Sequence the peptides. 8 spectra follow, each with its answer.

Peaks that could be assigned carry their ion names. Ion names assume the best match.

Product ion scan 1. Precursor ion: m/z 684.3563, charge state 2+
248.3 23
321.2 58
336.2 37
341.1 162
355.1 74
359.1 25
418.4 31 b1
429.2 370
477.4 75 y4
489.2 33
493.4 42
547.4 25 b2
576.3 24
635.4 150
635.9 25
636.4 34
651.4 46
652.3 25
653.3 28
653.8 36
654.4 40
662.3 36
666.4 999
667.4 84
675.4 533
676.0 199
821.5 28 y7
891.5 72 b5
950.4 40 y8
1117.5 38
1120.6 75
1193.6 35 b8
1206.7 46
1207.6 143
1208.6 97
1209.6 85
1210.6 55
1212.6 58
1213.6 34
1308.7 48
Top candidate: (+304.21)-LEQSESTNR
Assignment confidence: 95%

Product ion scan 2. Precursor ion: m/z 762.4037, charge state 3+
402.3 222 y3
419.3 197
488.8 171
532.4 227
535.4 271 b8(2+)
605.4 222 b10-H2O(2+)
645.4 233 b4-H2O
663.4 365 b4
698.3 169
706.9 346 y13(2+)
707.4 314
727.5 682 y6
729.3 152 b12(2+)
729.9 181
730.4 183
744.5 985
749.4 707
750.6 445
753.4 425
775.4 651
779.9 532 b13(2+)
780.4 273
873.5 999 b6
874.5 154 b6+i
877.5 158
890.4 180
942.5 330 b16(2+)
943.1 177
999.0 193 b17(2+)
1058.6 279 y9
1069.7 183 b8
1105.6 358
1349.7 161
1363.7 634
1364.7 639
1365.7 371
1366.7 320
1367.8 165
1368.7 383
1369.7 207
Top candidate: (+304.21)-AESAPLPVSADDTPEVLNR
Assignment confidence: 90%

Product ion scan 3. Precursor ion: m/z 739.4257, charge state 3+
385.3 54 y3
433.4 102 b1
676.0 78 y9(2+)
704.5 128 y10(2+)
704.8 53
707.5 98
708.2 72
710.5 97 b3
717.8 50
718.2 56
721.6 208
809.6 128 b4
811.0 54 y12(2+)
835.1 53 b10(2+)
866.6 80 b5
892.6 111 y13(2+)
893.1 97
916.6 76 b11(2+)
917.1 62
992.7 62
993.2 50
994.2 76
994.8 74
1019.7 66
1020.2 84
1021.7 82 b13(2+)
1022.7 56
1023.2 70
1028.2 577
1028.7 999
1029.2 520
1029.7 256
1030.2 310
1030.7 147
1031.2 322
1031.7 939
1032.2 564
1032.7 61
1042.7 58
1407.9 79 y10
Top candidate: (+304.21)-QYNVGPSVSK(+304.21)YPLR
Assignment confidence: 90%

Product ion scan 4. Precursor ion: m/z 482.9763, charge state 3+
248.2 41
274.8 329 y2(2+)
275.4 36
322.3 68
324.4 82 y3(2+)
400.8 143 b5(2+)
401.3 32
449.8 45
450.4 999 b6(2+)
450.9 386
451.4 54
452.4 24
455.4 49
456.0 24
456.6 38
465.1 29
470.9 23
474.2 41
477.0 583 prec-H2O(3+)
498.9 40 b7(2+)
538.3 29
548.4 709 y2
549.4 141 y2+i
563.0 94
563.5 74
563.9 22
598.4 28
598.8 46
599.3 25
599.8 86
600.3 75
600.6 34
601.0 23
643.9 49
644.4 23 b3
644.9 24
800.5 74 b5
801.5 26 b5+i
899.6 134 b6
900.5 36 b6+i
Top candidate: (+304.21)-LPEGVVPK(+304.21)
Assignment confidence: 95%

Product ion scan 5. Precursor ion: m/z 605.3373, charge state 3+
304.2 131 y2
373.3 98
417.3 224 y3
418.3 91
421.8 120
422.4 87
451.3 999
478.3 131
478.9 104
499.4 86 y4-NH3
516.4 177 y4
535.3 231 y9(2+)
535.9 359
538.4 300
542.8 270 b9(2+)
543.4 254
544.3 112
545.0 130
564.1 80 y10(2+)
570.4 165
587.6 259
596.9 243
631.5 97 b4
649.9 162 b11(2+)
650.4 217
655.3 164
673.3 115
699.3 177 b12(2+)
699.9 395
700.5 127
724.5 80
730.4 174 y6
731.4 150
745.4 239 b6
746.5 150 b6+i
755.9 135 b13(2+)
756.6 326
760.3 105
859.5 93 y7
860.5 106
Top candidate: (+304.21)-ASPAGGPLEDVVIER
Assignment confidence: 99%

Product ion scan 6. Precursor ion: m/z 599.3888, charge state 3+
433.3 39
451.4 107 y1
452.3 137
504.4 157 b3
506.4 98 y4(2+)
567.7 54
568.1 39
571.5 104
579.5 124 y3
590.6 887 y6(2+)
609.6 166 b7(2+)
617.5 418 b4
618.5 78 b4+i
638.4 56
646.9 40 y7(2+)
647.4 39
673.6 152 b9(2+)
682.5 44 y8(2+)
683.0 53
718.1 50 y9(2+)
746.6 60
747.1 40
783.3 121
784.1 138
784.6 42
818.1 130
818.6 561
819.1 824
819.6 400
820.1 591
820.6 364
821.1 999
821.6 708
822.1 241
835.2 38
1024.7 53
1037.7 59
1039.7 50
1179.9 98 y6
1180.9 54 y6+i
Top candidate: (+304.21)-GAAIPAK(+304.21)GAK(+304.21)
Assignment confidence: 99%

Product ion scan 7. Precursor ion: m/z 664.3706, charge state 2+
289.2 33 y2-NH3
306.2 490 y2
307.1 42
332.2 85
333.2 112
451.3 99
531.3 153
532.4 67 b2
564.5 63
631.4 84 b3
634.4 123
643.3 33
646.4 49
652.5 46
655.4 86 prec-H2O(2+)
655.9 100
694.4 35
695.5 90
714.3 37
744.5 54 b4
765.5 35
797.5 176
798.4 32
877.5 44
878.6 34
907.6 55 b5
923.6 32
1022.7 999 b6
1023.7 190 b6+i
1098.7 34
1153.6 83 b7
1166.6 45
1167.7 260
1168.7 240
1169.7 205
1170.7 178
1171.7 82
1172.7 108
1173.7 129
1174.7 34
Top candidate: (+304.21)-NIVLYDMR
Assignment confidence: 99%

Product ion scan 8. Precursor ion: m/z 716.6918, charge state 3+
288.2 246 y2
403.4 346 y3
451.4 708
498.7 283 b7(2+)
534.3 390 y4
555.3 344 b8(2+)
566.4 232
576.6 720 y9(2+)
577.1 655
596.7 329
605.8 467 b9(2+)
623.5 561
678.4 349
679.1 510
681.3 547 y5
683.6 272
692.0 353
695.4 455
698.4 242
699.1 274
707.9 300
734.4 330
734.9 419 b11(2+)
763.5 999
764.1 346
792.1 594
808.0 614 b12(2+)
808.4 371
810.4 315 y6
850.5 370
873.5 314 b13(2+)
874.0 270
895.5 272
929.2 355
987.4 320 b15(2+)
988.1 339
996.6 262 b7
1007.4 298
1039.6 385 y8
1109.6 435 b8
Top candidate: (+304.21)-MLSSSDAITQEFMDLR
Assignment confidence: 90%

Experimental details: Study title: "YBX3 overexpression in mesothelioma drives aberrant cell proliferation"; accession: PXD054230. Sample from Homo sapiens. Sample conditions: material: cultured cells; extract: OOPS interface (RNA-bound proteins); mixed conditions: mesothelioma patient-derived cell lines 7T, 8T, 13T and healthy primary control cells. Digested with trypsin. Acquired on Orbitrap Fusion Lumos with CID. MS2 resolution: low (0.5 m/z tolerance).